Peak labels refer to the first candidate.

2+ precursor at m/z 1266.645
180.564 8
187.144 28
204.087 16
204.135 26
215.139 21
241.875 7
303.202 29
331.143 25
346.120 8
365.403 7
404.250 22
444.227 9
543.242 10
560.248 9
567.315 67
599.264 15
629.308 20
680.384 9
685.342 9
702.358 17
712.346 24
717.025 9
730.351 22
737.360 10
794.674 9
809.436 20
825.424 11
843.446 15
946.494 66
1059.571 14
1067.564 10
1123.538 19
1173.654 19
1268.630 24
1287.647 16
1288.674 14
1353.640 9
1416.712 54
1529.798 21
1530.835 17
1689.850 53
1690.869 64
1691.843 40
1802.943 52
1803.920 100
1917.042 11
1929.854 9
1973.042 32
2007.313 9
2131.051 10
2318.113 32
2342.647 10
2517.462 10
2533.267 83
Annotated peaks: y2 = 204.135, y3 = 303.202, y4 = 404.250, y5 = 567.315, y7 = 809.436, y8 = 946.494, y9 = 1059.571, y12 = 1416.712, y13 = 1529.798, y14 = 1689.850, y15 = 1802.943, y17 = 1973.042, y20 = 2318.113, b2 = 215.139, b5 = 560.248, b7 = 730.351, b8 = 843.446, b6-18 = 599.264, b7-18 = 712.346, b8-18 = 825.424, a2 = 187.144, a7 = 702.358, int(C[+57.0215]GI) = 331.143, int(C[+57.0215]GII) = 444.227
Proposed peptide: TLGQC[+57.0215]GIIC[+57.0215]IEDLIHEIYTVGK
P(correct): 99%
Modifications: carbamidomethylation on C5 and carbamidomethylation on C9 | Chemical formula: C111H182N28O35S2 | Bonds covered: 13 of 21 | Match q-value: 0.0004 | Protein match: Large ribosomal subunit protein uL30 (rpl7, Q6Q417) | Location: 176-197 | Species: Danio rerio | Order taken from the database: T1-L2, G3-C5, G6-I7, E11-L13, E16-I17, G21-K22

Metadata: The sample was taken from Danio rerio. Experimental condition: material: regenerating mandible tissue. Proteins were proteolysed with trypsin. MS/MS acquired on Q Exactive HF. Fragment peaks have been charge-reduced to 1+ wherever their charge could be determined.